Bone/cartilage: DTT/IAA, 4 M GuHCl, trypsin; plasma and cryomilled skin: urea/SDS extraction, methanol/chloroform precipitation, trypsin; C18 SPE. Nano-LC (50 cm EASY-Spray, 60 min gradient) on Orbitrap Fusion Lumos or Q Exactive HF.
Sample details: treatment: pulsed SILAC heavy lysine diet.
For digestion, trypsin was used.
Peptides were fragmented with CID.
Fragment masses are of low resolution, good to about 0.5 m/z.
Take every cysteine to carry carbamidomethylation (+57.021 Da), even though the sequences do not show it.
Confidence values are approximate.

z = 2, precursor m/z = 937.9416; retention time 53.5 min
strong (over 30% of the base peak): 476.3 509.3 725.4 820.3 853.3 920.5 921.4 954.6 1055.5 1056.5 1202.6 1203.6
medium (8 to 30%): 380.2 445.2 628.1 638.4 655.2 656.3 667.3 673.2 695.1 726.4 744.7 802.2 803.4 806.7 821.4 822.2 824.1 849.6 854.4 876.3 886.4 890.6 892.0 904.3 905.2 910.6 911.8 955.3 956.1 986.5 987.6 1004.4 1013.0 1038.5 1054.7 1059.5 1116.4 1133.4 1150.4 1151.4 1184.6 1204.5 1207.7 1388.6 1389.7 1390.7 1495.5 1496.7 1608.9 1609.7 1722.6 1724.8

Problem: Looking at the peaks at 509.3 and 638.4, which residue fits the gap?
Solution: Subtraction gives 129.1, which matches the residue mass of glutamate (E) (129.0).

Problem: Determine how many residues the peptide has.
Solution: Length: 15 residues.

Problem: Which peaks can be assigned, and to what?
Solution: {"380.2": "y3", "509.3": "y4", "638.4": "y5", "725.4": "y6", "853.3": "y7", "954.6": "y8", "1055.5": "y9", "1202.6": "y10", "1388.6": "y11", "695.1": "y11(2+)", "824.1": "y13(2+)", "673.2": "b5", "820.3": "b6", "1150.4": "b9", "1495.5": "b12", "1722.6": "b14", "1038.5": "y9-NH3", "1184.6": "y10-H2O", "655.2": "b5-H2O", "1004.4": "b8-H2O", "1133.4": "b9-NH3", "726.4": "y6 13C", "854.4": "y7 13C", "1056.5": "y9 13C", "1151.4": "b9 13C", "1203.6": "y10 13C"}

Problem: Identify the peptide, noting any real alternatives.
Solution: EVEEWFTTQSEELNK(+6)
Match probability: 99%
Next best: none close

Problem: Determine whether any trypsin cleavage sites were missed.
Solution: No missed cleavages.